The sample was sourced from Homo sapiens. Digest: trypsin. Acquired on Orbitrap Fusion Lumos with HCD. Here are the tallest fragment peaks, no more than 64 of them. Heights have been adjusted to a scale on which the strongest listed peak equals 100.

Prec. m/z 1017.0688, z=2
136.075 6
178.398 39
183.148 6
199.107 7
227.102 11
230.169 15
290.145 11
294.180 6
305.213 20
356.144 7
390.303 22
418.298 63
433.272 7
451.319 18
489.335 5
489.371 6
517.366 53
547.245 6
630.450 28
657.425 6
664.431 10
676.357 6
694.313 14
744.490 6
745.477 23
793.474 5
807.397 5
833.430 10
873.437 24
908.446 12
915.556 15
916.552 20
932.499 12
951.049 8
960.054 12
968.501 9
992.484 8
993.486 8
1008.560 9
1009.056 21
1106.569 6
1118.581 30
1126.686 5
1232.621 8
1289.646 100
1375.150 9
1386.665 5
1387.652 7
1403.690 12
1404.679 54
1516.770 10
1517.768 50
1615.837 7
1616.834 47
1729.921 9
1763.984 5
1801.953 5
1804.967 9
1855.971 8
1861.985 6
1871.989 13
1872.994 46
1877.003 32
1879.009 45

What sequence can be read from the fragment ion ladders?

The precursor has m/z 1017.0688 and charge 2+, which gives a neutral mass of 2032.123 Da.

From a start of water plus a proton (19.018), the y ions read from the C-terminal end:
y2 290.145: +271.127 = possibly D + R
y4 547.245: +257.100 = possibly A + W, or C(+57.02) + P, or E + Q
y5 694.313: +147.068 = F
y6 807.397: +113.084 = L/I
y7 908.446: +101.049 = T
y9 1118.581: +210.135 = possibly L/I + P
y10 1232.621: +114.040 = N
y11 1289.646: +57.025 = G
y12 1403.690: +114.044 = N
y13 1516.770: +113.080 = L/I
y14 1615.837: +99.067 = V
From the final y ion to the full peptide (MH+): 417.29 = L/I with the terminal +304.21

b ions, from the N-terminus, starting at a proton (1.007):
b1 418.298: +417.291 = L/I with the terminal +304.21
b2 517.366: +99.068 = V
b3 630.450: +113.084 = L/I
b4 744.490: +114.040 = N
b6 915.556: +171.066 = possibly G + N

Together the steps give [TMTpro]-LVLNGN{210.135}TLF{257.100}{271.127}, with each open stretch written as its mass. Any L could be I.

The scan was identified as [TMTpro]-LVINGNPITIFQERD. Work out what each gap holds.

PI accounts for the 210.135 gap (calc. 210.137).
QE accounts for the 257.100 gap (calc. 257.101).
RD accounts for the 271.127 gap (calc. 271.128).
The whole peptide comes to 2032.128 Da, against 2032.123 measured.

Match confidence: 99%
Ions assigned: 290.15: y2+, 305.21: intact tag, 390.30: a1+, 418.30: b1+, 489.37: a2+, 517.37: b2+, 547.25: y4+, 630.45: b3+, 694.31: y5+, 744.49: b4+, 807.40: y6+, 908.45: y7+, 915.56: b6+, 1008.56: parent-NH3++, 1009.06: parent-NH3++ M+1, 1118.58: y9+, 1232.62: y10+, 1289.65: y11+, 1386.67: y12-NH3+, 1403.69: y12+, 1516.77: y13+, 1615.84: y14+